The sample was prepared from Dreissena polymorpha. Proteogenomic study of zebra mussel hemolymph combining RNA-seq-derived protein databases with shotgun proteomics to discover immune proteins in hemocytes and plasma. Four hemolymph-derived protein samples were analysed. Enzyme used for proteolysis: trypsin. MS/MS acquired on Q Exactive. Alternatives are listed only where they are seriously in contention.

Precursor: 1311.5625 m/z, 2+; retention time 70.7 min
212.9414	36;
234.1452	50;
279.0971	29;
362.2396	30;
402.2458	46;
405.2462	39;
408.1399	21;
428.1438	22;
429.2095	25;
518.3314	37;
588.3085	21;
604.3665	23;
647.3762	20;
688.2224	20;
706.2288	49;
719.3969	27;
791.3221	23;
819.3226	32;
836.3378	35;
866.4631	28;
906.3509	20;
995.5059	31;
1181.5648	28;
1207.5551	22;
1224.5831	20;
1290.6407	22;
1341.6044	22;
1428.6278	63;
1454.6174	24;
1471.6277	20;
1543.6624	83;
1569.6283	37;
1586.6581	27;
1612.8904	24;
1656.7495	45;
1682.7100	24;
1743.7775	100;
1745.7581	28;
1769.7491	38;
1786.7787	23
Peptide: no confident match
Precursor neutral mass: 2621.110 Da